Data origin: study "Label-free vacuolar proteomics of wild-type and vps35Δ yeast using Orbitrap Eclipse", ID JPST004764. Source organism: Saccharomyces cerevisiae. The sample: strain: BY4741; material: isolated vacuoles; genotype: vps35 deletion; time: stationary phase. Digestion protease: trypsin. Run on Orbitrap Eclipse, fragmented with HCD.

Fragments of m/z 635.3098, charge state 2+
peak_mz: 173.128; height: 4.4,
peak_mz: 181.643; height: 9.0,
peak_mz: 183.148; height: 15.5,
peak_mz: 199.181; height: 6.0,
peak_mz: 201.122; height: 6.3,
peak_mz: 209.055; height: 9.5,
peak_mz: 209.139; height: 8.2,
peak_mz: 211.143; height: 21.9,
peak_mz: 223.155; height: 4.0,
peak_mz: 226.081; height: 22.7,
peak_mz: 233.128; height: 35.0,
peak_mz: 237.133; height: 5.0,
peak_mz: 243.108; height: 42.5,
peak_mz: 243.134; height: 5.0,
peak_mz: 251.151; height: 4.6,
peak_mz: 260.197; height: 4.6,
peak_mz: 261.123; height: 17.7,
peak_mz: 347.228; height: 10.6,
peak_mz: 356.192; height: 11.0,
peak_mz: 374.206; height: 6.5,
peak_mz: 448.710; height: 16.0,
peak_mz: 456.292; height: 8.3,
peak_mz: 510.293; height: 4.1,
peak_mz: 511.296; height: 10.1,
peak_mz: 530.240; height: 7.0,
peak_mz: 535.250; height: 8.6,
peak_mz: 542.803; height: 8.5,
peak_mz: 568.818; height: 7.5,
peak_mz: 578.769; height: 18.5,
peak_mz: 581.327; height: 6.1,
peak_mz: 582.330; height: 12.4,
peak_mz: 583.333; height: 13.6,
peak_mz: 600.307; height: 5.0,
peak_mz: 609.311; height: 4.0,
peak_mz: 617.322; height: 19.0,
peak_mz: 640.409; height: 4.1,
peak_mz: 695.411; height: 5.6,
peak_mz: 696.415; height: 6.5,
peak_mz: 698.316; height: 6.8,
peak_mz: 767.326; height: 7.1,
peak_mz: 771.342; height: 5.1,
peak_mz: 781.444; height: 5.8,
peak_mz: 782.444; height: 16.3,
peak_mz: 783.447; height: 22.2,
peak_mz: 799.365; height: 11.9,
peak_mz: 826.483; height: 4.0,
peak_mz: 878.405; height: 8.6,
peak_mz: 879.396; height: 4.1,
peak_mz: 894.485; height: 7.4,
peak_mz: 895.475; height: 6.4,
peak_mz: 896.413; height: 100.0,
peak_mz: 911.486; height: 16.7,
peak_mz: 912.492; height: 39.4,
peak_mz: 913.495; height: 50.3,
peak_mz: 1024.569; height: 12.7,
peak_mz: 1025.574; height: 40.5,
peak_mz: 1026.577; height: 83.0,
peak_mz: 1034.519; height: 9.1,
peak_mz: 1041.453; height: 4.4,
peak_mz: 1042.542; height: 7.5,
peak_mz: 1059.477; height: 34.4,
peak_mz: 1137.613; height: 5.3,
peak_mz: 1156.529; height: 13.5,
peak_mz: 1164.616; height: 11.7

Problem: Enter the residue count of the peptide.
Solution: Peptide length = 10 residues.

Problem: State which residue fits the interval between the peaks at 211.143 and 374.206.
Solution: The peaks are 163.063 apart, matching tyrosine (Y) with residue mass 163.063.

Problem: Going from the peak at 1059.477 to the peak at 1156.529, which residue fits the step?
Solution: The observed gap, 97.052, agrees with the residue mass of proline (P), 97.053.

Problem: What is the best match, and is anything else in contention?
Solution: {"LPYPTYWSDK": "very high, 99%"}

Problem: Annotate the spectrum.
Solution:
y7 896.413
y8 1059.477
b2 211.143
y9^2 578.769
y7^2 448.710
a2 183.148
y9 1156.529
y6 799.365
b3-H2O 356.192
y7-H2O 878.405
y4 535.250
y8^2 530.240
y5 698.316
b3 374.206

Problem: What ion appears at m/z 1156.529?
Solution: m/z 1156.529 is y9: the last 9 residues (PYPTYWSDK), charge 1+.

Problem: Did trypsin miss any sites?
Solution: None were missed.

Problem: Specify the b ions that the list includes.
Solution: b2 and b3.

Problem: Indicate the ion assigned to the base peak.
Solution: At m/z 896.413 the ion is y7, which denotes the last 7 residues (PTYWSDK), charge 1+.